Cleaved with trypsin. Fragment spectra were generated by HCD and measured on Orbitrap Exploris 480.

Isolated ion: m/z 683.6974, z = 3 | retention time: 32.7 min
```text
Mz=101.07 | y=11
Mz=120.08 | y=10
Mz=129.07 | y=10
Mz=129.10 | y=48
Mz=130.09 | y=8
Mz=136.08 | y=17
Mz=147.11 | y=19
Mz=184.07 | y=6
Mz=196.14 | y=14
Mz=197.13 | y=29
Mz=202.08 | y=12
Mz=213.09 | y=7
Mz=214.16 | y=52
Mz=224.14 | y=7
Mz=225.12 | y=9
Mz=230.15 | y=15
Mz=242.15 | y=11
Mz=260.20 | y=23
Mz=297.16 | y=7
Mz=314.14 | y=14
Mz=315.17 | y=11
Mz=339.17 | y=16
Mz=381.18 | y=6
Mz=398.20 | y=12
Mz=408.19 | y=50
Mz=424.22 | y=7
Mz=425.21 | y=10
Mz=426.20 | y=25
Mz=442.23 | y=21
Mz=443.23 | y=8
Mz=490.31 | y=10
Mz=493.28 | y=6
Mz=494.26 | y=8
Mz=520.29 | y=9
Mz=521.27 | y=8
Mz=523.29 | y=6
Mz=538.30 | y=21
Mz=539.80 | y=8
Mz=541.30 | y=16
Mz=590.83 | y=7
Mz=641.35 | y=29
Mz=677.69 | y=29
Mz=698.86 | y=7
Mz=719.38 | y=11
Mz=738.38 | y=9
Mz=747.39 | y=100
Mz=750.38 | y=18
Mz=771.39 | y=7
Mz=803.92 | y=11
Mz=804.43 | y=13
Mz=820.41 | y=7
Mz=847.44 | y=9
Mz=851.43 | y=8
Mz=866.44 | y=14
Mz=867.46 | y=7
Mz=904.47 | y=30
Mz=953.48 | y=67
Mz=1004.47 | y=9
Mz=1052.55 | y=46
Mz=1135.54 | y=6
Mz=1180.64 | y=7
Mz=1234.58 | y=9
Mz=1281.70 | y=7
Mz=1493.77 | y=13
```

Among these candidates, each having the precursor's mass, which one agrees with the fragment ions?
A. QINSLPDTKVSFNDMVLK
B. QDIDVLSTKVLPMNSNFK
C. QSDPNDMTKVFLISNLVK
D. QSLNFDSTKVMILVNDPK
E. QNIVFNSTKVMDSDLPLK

Pick A, QINSLPDTKVSFNDMVLK.

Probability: 0.99
Matched peaks: 747.39 [y13 2+], 953.48 [y8], 214.16 [a2], 129.10 [y1-H2O], 1052.55 [y9], 904.47 [y16 2+], 641.35 [y11 2+], 677.69 [prec-H2O 3+], 426.20 [b4-NH3], 260.20 [y2], 442.23 [internal-PDTK], 538.30 [b5-H2O], 147.11 [y1], 750.38 [b7-H2O], 339.17 [b3-NH3], 541.30 [internal-PDTKV], 230.15 [internal-TK], 866.44 [y7], 314.14 [internal-PDT], 1493.77 [y13], 804.43 [y14 2+ isotope], 202.08 [internal-NS], 101.07 [a1], 315.17 [internal-INS], 719.38 [y6], 803.92 [y14 2+], 242.15 [b2], 120.08 [F immonium], 425.21 [b4-H2O], 490.31 [y4], 738.38 [y13-H2O 2+], 847.44 [y15 2+], 225.12 [b2-NH3], 851.43 [b8-H2O], 443.23 [b4], 130.09 [y1-NH3], 539.80 [b10-H2O 2+], 1281.70 [y11], 213.09 [internal-PD], 771.39 [b14-H2O 2+], 224.14 [b2-H2O], 698.86 [y12 2+], 297.16 [internal-INS-H2O], 590.83 [y10 2+], 1180.64 [y10], 184.07 [internal-NS-H2O]